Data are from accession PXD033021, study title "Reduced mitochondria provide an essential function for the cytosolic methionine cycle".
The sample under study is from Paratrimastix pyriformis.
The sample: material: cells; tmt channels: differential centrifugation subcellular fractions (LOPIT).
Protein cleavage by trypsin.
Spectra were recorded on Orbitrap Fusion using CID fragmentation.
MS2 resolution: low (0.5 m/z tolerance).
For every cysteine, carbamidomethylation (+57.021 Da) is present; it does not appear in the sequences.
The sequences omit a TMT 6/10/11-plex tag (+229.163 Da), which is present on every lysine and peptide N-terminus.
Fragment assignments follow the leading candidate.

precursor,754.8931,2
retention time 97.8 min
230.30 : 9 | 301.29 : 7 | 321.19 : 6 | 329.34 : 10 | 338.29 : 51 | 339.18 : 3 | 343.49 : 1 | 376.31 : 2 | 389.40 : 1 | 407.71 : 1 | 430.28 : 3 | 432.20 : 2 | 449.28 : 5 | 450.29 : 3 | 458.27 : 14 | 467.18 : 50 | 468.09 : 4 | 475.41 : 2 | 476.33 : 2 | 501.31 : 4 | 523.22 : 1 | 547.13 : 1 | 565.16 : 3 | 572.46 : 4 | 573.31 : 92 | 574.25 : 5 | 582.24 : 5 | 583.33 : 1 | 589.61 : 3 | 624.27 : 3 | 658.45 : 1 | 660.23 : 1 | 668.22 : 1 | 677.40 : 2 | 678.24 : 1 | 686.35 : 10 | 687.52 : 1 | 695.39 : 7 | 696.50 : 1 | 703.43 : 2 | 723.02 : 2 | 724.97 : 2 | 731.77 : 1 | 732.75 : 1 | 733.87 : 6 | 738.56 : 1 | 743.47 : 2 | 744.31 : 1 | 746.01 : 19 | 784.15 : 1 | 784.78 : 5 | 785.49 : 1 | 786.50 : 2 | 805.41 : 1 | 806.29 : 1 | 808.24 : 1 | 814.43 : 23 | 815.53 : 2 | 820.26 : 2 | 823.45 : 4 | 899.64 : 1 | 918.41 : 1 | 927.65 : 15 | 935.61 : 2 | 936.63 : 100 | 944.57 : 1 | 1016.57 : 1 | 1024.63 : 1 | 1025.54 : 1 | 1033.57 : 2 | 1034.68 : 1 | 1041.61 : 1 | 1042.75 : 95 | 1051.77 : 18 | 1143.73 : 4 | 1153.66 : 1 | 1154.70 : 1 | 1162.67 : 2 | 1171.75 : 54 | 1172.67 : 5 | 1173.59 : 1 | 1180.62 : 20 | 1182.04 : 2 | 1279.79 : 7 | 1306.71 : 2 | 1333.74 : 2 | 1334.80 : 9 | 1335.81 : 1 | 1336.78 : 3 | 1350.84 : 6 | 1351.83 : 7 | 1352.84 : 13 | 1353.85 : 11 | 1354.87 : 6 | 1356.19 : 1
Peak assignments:
301.29: a1
321.19: y2-NH3
329.34: b1
338.29: y2
430.28: a2
449.28: y3-H2O
458.27: b2
467.18: y3
468.09: y3 iso1
573.31: b3
574.25: b3 iso1
582.24: y4
583.33: y4 iso1
686.35: b4
687.52: b4 iso1
695.39: y5
696.50: y5 iso1
746.01: precursor-H2O++
786.50: a5
814.43: b5
815.53: b5 iso1
823.45: y6
927.65: b6
936.63: y7
1042.75: b7
1051.77: y8
1143.73: a8
1162.67: y9-H2O
1171.75: b8
1172.67: b8 iso1
1180.62: y9
1306.71: a9
1334.80: b9
1335.81: b9 iso1
ID: VEDLQLDEYR [secure, 99%]
Calculated mass: 1507.7721 Da
Precursor mass error: -0.3 ppm
Matched intensity: 80%
Protein: ADPribosylglycohydrolase superfamily protein (PAPYR_3666, A0ABQ8UP89)
Location: 251-260
Species: Paratrimastix pyriformis
Measured neutral mass: 1507.772 Da